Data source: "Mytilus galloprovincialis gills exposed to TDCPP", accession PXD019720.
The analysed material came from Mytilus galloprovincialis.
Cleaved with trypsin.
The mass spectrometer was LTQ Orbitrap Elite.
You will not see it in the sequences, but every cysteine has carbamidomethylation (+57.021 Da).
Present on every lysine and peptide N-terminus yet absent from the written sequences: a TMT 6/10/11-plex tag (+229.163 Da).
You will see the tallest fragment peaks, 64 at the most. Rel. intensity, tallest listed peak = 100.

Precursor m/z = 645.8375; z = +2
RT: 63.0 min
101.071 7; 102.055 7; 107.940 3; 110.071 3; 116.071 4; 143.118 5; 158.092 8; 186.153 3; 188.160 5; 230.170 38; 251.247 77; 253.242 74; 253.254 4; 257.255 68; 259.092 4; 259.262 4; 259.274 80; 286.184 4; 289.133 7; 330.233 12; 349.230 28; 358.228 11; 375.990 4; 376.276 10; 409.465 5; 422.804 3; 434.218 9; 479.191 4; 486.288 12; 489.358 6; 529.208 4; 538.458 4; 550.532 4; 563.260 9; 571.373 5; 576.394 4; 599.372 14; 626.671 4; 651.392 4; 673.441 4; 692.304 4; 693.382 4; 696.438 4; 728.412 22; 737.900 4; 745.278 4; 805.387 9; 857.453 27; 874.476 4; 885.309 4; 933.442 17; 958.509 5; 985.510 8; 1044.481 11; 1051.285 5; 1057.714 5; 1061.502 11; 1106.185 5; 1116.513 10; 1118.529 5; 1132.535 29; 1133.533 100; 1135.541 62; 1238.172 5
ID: QQLEEQMR
Probability: 0.99
Mass error: +0.3 ppm | Backbone bonds with an ion: 6 of 7 | Source protein: Coiled-coil domain-containing protein 39 (MGAL_10B087466, A0A8B6DXB5) | Location: 730-737 | Protein's organism: Mytilus galloprovincialis | Stretches of unproven order: M7-R8
What each peak is: 434.218 y3; 563.260 y4; 692.304 y5; 805.387 y6; 933.442 y7; 358.228 b1; 486.288 b2; 599.372 b3; 728.412 b4; 857.453 b5; 985.510 b6; 158.092 y1-NH3; 289.133 y2-NH3; 330.233 a1; 571.373 a3; 101.071 immonium Q; 102.055 immonium E; 230.170 intact tag